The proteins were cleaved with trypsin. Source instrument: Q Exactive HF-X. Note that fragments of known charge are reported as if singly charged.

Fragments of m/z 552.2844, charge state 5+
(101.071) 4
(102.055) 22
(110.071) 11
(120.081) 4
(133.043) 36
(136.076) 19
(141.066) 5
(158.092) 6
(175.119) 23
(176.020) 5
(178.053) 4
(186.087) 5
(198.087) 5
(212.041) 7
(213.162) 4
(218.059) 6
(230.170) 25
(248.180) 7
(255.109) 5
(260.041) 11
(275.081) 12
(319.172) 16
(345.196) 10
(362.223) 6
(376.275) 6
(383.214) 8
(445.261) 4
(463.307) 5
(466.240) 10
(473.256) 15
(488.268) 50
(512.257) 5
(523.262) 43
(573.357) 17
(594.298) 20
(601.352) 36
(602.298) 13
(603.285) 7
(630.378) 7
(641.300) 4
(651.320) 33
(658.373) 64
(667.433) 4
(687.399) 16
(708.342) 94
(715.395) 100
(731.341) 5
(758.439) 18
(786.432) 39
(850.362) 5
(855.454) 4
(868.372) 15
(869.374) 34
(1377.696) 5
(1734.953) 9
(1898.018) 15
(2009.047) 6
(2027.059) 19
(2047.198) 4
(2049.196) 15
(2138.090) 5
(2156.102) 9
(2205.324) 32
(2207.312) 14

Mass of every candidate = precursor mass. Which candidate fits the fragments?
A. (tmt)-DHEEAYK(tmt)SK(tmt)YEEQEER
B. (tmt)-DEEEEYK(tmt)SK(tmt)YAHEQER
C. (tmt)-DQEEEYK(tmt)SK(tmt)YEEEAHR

Answer: C
The number of matched b and y ions is 2 for A, 3 for B and 13 for C.

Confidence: almost certain, 99%
Annotated peaks:
- 230.170: whole tag
- 175.119: y1
- 102.055: Imm-E
- 2027.059: y12
- 136.076: Imm-Y
- 1898.018: y11
- 473.256: b2
- 602.298: b3
- 110.071: Imm-H
- 345.196: b1
- 2156.102: y13
- 1734.953: y10
- 383.214: y3
- 158.092: y1-NH3
- 2009.047: y12-H2O
- 512.257: y4
- 731.341: b4
- 1377.696: y9
- 2138.090: y13-H2O
- 641.300: y5
- 445.261: a2
- 101.071: Imm-Q